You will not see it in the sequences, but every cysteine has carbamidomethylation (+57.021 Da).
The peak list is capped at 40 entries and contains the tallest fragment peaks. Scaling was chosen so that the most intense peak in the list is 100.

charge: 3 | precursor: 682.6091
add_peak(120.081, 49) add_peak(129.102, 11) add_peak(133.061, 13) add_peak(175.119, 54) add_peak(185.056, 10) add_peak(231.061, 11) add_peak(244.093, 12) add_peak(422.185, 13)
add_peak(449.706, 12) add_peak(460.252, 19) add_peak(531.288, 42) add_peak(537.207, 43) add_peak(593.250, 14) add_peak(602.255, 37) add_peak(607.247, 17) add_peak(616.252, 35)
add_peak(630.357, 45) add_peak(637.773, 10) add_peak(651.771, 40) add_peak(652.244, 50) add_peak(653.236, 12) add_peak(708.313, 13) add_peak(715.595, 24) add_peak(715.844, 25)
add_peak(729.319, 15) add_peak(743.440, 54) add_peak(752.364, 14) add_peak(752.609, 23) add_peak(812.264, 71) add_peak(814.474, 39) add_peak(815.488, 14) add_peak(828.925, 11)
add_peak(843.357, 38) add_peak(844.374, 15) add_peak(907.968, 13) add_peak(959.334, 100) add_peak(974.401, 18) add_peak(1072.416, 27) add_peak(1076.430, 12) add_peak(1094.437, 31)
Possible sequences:
  DQGKNADNMLFCDSCDR (confident)
Molecular formula: C79H124N26O32S3; Monoisotopic mass: 2044.8037 Da; Precursor error: +0.9 ppm; Matched intensity: 44%; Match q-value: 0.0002; Protein: Histone acetyltransferase KAT6A (KAT6A, Q92794); Residues whose order the peaks leave open: D1-Q2, G3-D7, S14-D16
Identified fragments:
add_peak(120.081, 49)[imm(F)] add_peak(129.102, 11)[unknown] add_peak(133.061, 13)[unknown] add_peak(175.119, 54)[y1] add_peak(185.056, 10)[unknown] add_peak(231.061, 11)[unknown] add_peak(244.093, 12)[b2] add_peak(422.185, 13)[b8^2+]
add_peak(449.706, 12)[unknown] add_peak(460.252, 19)[unknown] add_peak(531.288, 42)[unknown] add_peak(537.207, 43)[y4] add_peak(593.250, 14)[unknown] add_peak(602.255, 37)[unknown] add_peak(607.247, 17)[unknown] add_peak(616.252, 35)[unknown]
add_peak(630.357, 45)[unknown] add_peak(637.773, 10)[unknown] add_peak(651.771, 40)[unknown] add_peak(652.244, 50)[y5] add_peak(653.236, 12)[unknown] add_peak(708.313, 13)[unknown] add_peak(715.595, 24)[unknown] add_peak(715.844, 25)[unknown]
add_peak(729.319, 15)[b7] add_peak(743.440, 54)[unknown] add_peak(752.364, 14)[unknown] add_peak(752.609, 23)[unknown] add_peak(812.264, 71)[y6] add_peak(814.474, 39)[unknown] add_peak(815.488, 14)[unknown] add_peak(828.925, 11)[unknown]
add_peak(843.357, 38)[b8] add_peak(844.374, 15)[unknown] add_peak(907.968, 13)[unknown] add_peak(959.334, 100)[y7] add_peak(974.401, 18)[b9] add_peak(1072.416, 27)[y8] add_peak(1076.430, 12)[unknown] add_peak(1094.437, 31)[unknown]

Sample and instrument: This sample is of Homo sapiens origin. Protease: trypsin. MS instrument: Orbitrap Exploris 480 | fragmentation: HCD.